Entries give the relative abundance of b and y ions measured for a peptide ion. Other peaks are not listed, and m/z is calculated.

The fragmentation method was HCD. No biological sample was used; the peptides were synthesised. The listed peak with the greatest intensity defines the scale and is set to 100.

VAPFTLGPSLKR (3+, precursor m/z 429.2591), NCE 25
171.1128; 27.04 "b2+"
175.1190; 4.14 "y1+"
300.6950; 4.87 "y5++"
303.2139; 1.97 "y2+"
329.2057; 12.15 "y6++"
385.7478; 9.68 "y7++"
415.2340; 0.54 "b4+"
416.2980; 1.94 "y3+"
436.2716; 46.61 "y8++"
503.3300; 4.71 "y4+"
509.8058; 43.62 "y9++"
516.2817; 4.35 "b5+"
558.3322; 100.00 "y10++"
593.8508; 13.93 "y11++"
600.3828; 14.12 "y5+"
657.4042; 30.25 "y6+"
770.4883; 13.57 "y7+"
871.5359; 18.11 "y8+"
1018.6044; 4.77 "y9+"

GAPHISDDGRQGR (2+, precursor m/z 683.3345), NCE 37
175.1190; 11.06 "y1+"
226.1186; 6.65 "b3+"
360.1990; 11.98 "y3+"
363.1775; 52.83 "b4+"
476.2616; 27.71 "b5+"
570.7789; 13.98 "y10++"
573.3216; 43.99 "y5+"
619.3052; 100.00 "y11++"
678.3206; 14.87 "b7+"
688.3485; 22.16 "y6+"
793.3475; 11.46 "b8+"
890.4075; 17.57 "y8+"
1003.4915; 9.42 "y9+"

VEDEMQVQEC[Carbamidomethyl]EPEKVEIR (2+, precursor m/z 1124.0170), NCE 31
175.1190; 27.98 "y1+"
229.1183; 17.44 "b2+"
288.2030; 44.34 "y2+"
344.1452; 23.89 "b3+"
417.2456; 37.89 "y3+"
473.1878; 41.50 "b4+"
516.3140; 19.42 "y4+"
604.2283; 23.01 "b5+"
644.4090; 25.02 "y5+"
708.8430; 4.73 "y11++"
732.2869; 43.24 "b6+"
758.3772; 14.10 "y12++"
773.4516; 4.08 "y6+"
822.4065; 9.88 "y13++"
831.3553; 20.96 "b7+"
870.5043; 100.00 "y7+"
887.9268; 17.77 "y14++"
952.4481; 14.03 "y15++"
959.4139; 5.09 "b8+"
999.5469; 26.51 "y8+"
1009.9615; 14.09 "y16++"
1088.4564; 7.99 "b9+"
1159.5776; 53.96 "y9+"
1288.6201; 62.94 "y10+"
1416.6787; 94.14 "y11+"
1515.7472; 44.38 "y12+"
1643.8058; 12.68 "y13+"
1959.8311; 5.32 "b16+"

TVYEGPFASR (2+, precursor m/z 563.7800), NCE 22
175.1190; 1.00 "y1+"
201.1234; 43.95 "b2+"
262.1510; 1.90 "y2+"
317.6690; 1.27 "y6++"
333.1881; 1.65 "y3+"
364.1867; 9.87 "b3+"
463.7220; 48.17 "y8++"
480.2565; 0.45 "y4+"
493.2293; 8.87 "b4+"
513.2562; 2.11 "y9++"
550.2507; 2.77 "b5+"
577.3093; 14.27 "y5+"
634.3307; 43.24 "y6+"
763.3734; 24.69 "y7+"
794.3719; 0.42 "b7+"
865.4091; 0.50 "b8+"
926.4366; 100.00 "y8+"
1025.5051; 0.78 "y9+"

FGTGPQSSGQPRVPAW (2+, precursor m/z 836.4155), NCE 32
205.0972; 14.26 "y1+"
276.1343; 5.59 "y2+"
306.1448; 2.28 "b3+"
363.1663; 1.47 "b4+"
373.1870; 34.01 "y3+"
472.2554; 4.48 "y4+"
588.2776; 4.10 "b6+"
600.7914; 1.89 "b12++"
628.3566; 4.25 "y5+"
655.3360; 32.89 "y12++"
683.8467; 8.04 "y13++"
725.4093; 100.00 "y6+"
734.3706; 5.60 "y14++"
762.8813; 1.59 "y15++"
819.3632; 2.08 "b9+"
853.4679; 9.50 "y7+"
910.4894; 36.91 "y8+"
947.4218; 4.41 "b10+"
997.5214; 47.12 "y9+"
1084.5535; 62.89 "y10+"
1200.5756; 4.84 "b12+"
1212.6119; 8.58 "y11+"
1299.6440; 10.41 "b13+"
1309.6648; 21.63 "y12+"
1366.6863; 6.86 "y13+"

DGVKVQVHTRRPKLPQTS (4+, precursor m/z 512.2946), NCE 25
106.0499; 21.29 "y1+"
173.0557; 1.02 "b2+"
207.0975; 29.30 "y2+"
426.2459; 1.76 "b11+++"
432.2089; 1.45 "y4+"
499.2875; 8.03 "b5+"
501.2952; 5.84 "b13+++"
538.9899; 2.95 "b14+++"
549.6531; 5.28 "y14+++"
571.3408; 2.90 "b15+++"
592.3489; 8.88 "y10++"
592.3515; 8.88 "y15+++"
614.0270; 100.00 "b16+++"
625.3743; 1.64 "y16+++"
647.7095; 57.91 "b17+++"

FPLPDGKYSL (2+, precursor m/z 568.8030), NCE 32
132.1019; 5.81 "y1+"
219.1339; 8.36 "y2+"
245.1284; 53.27 "b2+"
358.2125; 13.27 "b3+"
382.1973; 1.77 "y3+"
390.2003; 29.03 "y7++"
446.7424; 3.77 "y8++"
495.2687; 4.86 "y9++"
503.2556; 1.20 "b9++"
510.2922; 3.07 "y4+"
567.3137; 11.27 "y5+"
570.2922; 1.14 "b5+"
627.3137; 0.66 "b6+"
682.3406; 7.86 "y6+"
755.4086; 3.36 "b7+"
779.3934; 100.00 "y7+"
892.4775; 17.15 "y8+"
918.4720; 1.77 "b8+"
989.5302; 2.66 "y9+"

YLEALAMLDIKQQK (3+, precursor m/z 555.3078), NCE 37
147.1128; 58.06 "y1+"
275.1714; 30.13 "y2+"
277.1547; 78.71 "b2+"
322.7081; 14.22 "y5++"
380.2216; 14.62 "y6++"
403.2299; 48.17 "y3+"
406.1973; 14.22 "b3+"
436.7636; 30.40 "y7++"
477.2344; 7.87 "b4+"
502.2839; 21.57 "y8++"
531.3250; 78.96 "y4+"
537.8024; 28.93 "y9++"
594.3445; 13.87 "y10++"
629.8630; 9.56 "y11++"
644.4090; 74.51 "y5+"
759.4359; 100.00 "y6+"
872.5200; 92.58 "y7+"
1003.5605; 66.60 "y8+"
1074.5975; 51.07 "y9+"
1187.6816; 7.74 "y10+"